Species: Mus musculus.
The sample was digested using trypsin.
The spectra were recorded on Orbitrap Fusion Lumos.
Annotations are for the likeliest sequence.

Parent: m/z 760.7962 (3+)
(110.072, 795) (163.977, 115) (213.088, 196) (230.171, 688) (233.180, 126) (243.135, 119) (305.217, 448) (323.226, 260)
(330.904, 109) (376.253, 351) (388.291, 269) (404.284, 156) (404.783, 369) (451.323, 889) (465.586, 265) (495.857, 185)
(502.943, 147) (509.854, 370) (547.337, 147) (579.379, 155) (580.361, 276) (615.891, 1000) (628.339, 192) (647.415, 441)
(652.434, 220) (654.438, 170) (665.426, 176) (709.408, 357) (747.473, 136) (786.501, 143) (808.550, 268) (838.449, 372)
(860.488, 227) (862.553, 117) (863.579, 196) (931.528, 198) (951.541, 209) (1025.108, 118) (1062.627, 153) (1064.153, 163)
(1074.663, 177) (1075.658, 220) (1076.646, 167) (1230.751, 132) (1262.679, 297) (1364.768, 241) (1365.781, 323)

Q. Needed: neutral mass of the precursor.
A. 2279.367 Da, i.e. (m/z − 1.00728) × 3.

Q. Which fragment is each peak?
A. [(451.32, "y1 +K[TMTpro]"), (580.36, "y2 +E"), (709.41, "y3 +E"), (838.45, "y4 +E"), (951.54, "y5 +L"), (1262.68, "y8 +PDV"), (376.25, "b1 +[TMTpro]-A"), (808.55, "b2 +K[TMTpro]"), (404.78, "b2 2+"), (509.85, "b4 2+ +PL"), (1230.75, "b6 +PD"), (615.89, "b6 2+"), (665.43, "b7 2+ +V"), (786.50, "b9 2+ +LE"), (213.09, "int(PD)"), (243.14, "int(LE)"), (305.22, "tag ion")]

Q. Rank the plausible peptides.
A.
- [TMTpro]-AK[TMTpro]PLPDVLEEEK[TMTpro], 0.99

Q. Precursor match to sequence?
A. Error in ppm: +4.8 (calculated m/z 760.7926).